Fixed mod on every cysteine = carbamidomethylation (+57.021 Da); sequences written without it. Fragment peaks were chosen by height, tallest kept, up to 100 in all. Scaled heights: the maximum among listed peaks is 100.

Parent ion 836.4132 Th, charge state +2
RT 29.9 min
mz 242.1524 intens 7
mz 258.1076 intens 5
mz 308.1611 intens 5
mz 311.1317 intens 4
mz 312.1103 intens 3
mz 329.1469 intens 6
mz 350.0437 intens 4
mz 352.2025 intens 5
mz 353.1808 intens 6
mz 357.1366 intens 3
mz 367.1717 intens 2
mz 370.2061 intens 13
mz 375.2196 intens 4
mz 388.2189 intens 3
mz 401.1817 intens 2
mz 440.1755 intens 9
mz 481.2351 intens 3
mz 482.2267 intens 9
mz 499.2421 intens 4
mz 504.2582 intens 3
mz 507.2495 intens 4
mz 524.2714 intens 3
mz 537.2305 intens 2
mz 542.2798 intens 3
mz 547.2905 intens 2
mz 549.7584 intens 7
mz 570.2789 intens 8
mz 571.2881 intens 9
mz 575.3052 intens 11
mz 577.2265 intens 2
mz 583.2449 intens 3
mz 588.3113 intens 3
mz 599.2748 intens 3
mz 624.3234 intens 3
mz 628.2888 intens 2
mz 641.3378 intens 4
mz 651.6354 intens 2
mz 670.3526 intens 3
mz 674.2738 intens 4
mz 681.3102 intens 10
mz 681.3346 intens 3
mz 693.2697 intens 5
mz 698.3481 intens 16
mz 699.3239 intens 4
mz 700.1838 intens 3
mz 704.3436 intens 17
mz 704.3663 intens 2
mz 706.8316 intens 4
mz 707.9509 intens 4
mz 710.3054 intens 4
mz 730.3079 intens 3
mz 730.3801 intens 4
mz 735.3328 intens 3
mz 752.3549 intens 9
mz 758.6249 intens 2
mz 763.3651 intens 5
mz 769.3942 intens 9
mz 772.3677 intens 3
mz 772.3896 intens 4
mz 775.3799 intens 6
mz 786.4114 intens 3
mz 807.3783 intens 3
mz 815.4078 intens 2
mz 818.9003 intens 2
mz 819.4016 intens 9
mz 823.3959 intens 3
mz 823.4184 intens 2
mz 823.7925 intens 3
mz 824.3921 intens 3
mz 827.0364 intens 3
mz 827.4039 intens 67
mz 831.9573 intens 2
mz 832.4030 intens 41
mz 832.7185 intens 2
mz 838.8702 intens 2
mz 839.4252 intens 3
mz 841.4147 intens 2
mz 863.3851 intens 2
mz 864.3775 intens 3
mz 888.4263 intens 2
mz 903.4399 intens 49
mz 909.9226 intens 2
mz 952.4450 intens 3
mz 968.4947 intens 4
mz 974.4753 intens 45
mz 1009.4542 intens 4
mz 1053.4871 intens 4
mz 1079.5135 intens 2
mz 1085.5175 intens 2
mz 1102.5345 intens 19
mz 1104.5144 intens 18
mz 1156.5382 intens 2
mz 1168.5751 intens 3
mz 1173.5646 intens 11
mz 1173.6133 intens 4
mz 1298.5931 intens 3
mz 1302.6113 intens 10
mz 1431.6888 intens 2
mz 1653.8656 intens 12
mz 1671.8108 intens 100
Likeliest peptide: QLQEAQAAGAEAEVEK - 0.99
Formula: C69H114N20O28
Explained intensity: 70%
Cleavages seen: 13 of 15
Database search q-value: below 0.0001
Source protein: Flap endonuclease 1 (FEN1, Q58DH8)
Species: Bos taurus
Stretches of unproven order: V14-K16
Annotation:
m/z 242.1524: b2
m/z 258.1076: int(QE)
m/z 311.1317: int(QEA-H2O)
m/z 329.1469: int(QEA)
m/z 352.2025: b3-H2O
m/z 353.1808: b3-NH3
m/z 370.2061: b3
m/z 375.2196: y3
m/z 481.2351: b4-H2O
m/z 482.2267: b4-NH3
m/z 499.2421: b4
m/z 504.2582: y4
m/z 570.2789: b5
m/z 575.3052: y5
m/z 670.3526: a6
m/z 681.3102: b6-NH3
m/z 698.3481: b6
m/z 704.3436: y6
m/z 706.8316: y14-H2O++
m/z 752.3549: b7-NH3
m/z 763.3651: y15-H2O++
m/z 769.3942: b7
m/z 772.3896: y15++
m/z 775.3799: y7
m/z 823.3959: b8-NH3
m/z 827.4039: precursor-H2O++
m/z 832.4030: y8
m/z 903.4399: y9
m/z 968.4947: b10
m/z 974.4753: y10
m/z 1079.5135: b11-H2O
m/z 1085.5175: y11-NH3
m/z 1102.5345: y11
m/z 1156.5382: y12-NH3
m/z 1168.5751: b12
m/z 1173.5646: y12
m/z 1302.6113: y13
m/z 1671.8108: precursor

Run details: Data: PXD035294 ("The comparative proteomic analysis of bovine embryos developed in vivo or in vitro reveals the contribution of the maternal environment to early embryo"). Derived from Bos taurus. Recorded for this sample: material: pool of 4 embryos; time: blastocyst. Proteins were digested with trypsin. Analysis was carried out on timsTOF.